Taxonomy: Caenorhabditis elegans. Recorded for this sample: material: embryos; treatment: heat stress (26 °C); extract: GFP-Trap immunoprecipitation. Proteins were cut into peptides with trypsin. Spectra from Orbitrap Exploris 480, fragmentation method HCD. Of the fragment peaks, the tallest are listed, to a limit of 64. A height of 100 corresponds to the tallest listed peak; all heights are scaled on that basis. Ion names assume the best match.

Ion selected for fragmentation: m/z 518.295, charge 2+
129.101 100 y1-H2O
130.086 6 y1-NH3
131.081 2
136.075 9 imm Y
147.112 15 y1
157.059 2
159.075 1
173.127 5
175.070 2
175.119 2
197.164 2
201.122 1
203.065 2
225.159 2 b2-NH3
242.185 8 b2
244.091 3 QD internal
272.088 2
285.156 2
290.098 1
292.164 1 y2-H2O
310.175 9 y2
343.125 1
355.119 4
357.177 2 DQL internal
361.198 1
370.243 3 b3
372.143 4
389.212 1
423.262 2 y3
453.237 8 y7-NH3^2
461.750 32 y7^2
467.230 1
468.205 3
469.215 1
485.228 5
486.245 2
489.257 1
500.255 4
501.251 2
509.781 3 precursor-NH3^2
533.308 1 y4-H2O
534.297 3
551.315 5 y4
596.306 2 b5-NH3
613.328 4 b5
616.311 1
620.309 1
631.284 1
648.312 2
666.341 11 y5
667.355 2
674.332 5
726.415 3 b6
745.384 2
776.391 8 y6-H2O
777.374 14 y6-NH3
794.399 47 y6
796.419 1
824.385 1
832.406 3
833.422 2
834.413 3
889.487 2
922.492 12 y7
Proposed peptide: IKQDQLYK (high)
Calculated monoisotopic mass: 1034.5760 Da; Intensity explained: 79%; Cleavages seen: 7 of 7; From protein: Eukaryotic translation initiation factor 3 subunit A (egl-45, P34339); Position in protein: 646-653; Taxon: Caenorhabditis elegans; Stretches of unproven order: none